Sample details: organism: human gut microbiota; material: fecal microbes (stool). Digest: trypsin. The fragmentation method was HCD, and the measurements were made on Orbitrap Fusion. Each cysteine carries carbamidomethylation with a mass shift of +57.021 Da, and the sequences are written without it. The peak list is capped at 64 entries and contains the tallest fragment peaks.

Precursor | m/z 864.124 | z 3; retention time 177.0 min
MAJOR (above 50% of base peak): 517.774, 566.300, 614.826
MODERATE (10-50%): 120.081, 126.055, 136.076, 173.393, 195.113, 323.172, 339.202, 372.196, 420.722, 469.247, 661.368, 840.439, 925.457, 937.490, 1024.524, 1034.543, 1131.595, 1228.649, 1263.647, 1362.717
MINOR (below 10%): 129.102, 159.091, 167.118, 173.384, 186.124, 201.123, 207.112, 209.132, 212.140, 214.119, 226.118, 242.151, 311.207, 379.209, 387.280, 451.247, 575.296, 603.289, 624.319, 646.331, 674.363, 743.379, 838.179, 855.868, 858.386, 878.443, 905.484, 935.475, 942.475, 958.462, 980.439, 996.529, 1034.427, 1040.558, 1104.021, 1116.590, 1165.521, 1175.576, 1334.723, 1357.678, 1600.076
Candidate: GPLAPPQPFGPGFVPPPPPPPYGPGR (90%)
Theoretical neutral mass: 2589.3532 Da; Termini: one end was not made by the enzyme; Stretches of unproven order: G1-A4, P5-Q7, P8-F9, G10-G12, P21-R26
Marked peaks: 120.081: imm F | 136.076: imm Y | 167.118: internal PP-28 | 195.113: internal PP | 226.118: internal PQ | 311.207: a4 | 323.172: internal PPQ | 339.202: b4 | 372.196: y7^2+ | 420.722: y8^2+ | 469.247: y9^2+ | 517.774: y10^2+ | 566.300: y11^2+ | 603.289: internal PFGPGF | 614.826: y12^2+ | 624.319: internal PPQPFG | 646.331: y6 | 661.368: b7 | 743.379: y7 | 840.439: y8 | 905.484: b9 | 937.490: y9 | 1034.543: y10 | 1116.590: b12 | 1131.595: y11 | 1228.649: y12 | 1263.647: b13 | 1334.723: a14 | 1362.717: b14